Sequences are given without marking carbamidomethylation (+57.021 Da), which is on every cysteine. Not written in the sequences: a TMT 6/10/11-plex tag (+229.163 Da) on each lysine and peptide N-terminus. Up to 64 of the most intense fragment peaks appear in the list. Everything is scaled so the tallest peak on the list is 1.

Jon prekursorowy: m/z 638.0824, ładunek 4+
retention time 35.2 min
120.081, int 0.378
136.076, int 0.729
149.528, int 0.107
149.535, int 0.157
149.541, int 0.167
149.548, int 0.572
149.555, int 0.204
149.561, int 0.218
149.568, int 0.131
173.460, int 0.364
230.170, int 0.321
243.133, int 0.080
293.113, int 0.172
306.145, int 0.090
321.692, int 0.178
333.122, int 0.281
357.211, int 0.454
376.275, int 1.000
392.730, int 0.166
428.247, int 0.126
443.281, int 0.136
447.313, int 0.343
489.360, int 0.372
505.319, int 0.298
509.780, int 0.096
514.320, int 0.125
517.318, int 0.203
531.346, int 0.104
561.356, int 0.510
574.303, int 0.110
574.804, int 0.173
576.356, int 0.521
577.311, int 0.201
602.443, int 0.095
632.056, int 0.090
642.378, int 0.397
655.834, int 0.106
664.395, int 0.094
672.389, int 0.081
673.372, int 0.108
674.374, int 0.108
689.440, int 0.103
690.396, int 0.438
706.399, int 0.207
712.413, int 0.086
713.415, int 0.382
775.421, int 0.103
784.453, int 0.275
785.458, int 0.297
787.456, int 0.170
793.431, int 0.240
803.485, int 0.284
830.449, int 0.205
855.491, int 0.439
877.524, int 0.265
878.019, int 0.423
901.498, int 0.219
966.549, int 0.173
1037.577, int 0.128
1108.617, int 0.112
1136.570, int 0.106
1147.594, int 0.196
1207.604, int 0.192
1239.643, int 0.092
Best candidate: VNAQAAAYEYMAAYIENAK
Match confidence: 99%
Mods: only the fixed ones; Formula: C109[13C]8H179N25[15N]2O34S; Precursor error: -1.3 ppm; Explained intensity: 43%; Backbone bonds with an ion: 15 of 18; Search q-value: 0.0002; From protein: COP9 signalosome complex subunit 5 (COPS5, Q92905); Protein positions: 107-125; Taxon: Homo sapiens
Fragment assignments: 376.28 y1; 447.31 y2; 561.36 y3; 690.40 y4; 803.49 y5; 966.55 y6; 1037.58 y7; 1108.62 y8; 443.28 b2; 514.32 b3; 642.38 b4; 713.42 b5; 784.45 b6; 855.49 b7; 1147.59 b9; 672.39 y4-H2O; 673.37 y4-NH3; 243.13 internal-IE; 293.11 internal-YE; 306.15 internal-AAY; 136.08 Y immonium; 230.17 cleaved tag
Probably mixed in: FAEPIGGFQCVFPGC/3 at m/z 638.98, with 333.12 y3; 674.37 b4; 787.46 b5; 901.50 b7

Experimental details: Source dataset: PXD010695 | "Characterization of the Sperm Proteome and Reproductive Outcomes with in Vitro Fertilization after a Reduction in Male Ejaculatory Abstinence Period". The material is from Homo sapiens. Sample details: material: sperm from semen; clinical group: normal. Proteins were digested with trypsin. Run on Orbitrap Fusion, fragmented with HCD.